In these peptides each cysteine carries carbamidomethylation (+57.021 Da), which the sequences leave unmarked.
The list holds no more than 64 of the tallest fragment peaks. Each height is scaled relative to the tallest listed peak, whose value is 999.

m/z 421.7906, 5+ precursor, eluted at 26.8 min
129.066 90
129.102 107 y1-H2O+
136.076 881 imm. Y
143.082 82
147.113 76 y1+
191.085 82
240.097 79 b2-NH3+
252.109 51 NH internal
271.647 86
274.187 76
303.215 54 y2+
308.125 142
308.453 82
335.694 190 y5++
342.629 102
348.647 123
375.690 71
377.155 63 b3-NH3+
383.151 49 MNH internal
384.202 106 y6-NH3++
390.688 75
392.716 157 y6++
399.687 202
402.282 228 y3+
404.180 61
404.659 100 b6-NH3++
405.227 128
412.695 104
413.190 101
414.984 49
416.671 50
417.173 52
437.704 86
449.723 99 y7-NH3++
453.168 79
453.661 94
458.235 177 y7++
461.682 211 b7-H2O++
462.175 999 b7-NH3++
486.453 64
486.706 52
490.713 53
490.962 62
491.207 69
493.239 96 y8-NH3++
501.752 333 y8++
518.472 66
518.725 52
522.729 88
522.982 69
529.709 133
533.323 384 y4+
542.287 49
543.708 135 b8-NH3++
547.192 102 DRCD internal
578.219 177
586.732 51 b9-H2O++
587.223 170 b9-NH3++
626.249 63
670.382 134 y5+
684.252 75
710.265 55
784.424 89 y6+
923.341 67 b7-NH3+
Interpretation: QQHDRCDYSMNHMVRK
P(correct): 99%
Also possible: none
Theoretical neutral mass: 2103.9149 Da
Explained intensity: 62%
Bond coverage: 8 of 15
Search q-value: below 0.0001
Protein: Striatin-3 (LOC113497250, A0A7E5VW16)
Residues the ladder does not order: Q1-Y8

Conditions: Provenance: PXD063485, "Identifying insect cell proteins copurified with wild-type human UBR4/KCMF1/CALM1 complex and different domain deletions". Sample: Trichoplusia ni. Conditions of this sample: strain: High Five cells; material: purified recombinant human UBR4/KCMF1/CALM1 complex with copurified insect proteins; extract: HisTrap affinity and size-exclusion purification. The peptides come from proteins digested with trypsin. Which instrument and fragmentation? Orbitrap Exploris 480 and HCD.